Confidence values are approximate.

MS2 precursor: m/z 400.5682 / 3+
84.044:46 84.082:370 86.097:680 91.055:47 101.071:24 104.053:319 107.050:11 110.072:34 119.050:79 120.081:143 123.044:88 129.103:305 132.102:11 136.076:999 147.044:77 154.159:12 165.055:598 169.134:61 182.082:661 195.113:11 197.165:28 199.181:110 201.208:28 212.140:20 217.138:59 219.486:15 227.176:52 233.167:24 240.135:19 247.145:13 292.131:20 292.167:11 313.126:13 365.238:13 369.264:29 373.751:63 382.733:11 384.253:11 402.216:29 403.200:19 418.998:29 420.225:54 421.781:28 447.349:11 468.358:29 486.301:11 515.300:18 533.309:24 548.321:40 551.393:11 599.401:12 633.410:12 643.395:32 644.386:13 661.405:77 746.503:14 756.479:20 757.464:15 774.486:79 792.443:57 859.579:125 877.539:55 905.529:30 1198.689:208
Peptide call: KYQKLILMY [0.99]
Modified residues: none; Bonds covered: 7 of 8; From protein: DnaJ homolog subfamily C member 24 (DNAJC24, Q6P3W2); Species: Homo sapiens
Labelled peaks:
84.044 46 immonium Q-NH3
84.082 370 immonium K-NH3
86.097 680 immonium L/I
91.055 47 unassigned
101.071 24 immonium Q
104.053 319 immonium M
107.050 11 unassigned
110.072 34 unassigned
119.050 79 unassigned
120.081 143 unassigned
123.044 88 unassigned
129.103 305 unassigned
132.102 11 unassigned
136.076 999 immonium Y
147.044 77 unassigned
154.159 12 unassigned
165.055 598 unassigned
169.134 61 unassigned
182.082 661 y1
195.113 11 unassigned
197.165 28 unassigned
199.181 110 LI-CO internal
201.208 28 unassigned
212.140 20 unassigned
217.138 59 unassigned
219.486 15 unassigned
227.176 52 LI internal
233.167 24 unassigned
240.135 19 unassigned
247.145 13 unassigned
292.131 20 YQ internal
292.167 11 b2
313.126 13 y2
365.238 13 unassigned
369.264 29 unassigned
373.751 63 unassigned
382.733 11 unassigned
384.253 11 unassigned
402.216 29 b3-H2O
403.200 19 b3-NH3
418.998 29 unassigned
420.225 54 b3
421.781 28 unassigned
447.349 11 unassigned
468.358 29 KLIL internal
486.301 11 unassigned
515.300 18 unassigned
533.309 24 YQKL internal
548.321 40 b4
551.393 11 unassigned
599.401 12 unassigned
633.410 12 a5
643.395 32 b5-H2O
644.386 13 unassigned
661.405 77 b5
746.503 14 unassigned
756.479 20 b6-H2O
757.464 15 b6-NH3
774.486 79 b6
792.443 57 unassigned
859.579 125 unassigned
877.539 55 unassigned
905.529 30 unassigned
1198.689 208 unassigned

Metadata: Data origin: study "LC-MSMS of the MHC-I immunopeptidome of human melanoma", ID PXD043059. The material is from Homo sapiens. Conditions of this sample: extract: MHC class I immunoprecipitated peptides. No protease was added before measurement. Which instrument? orbitrap.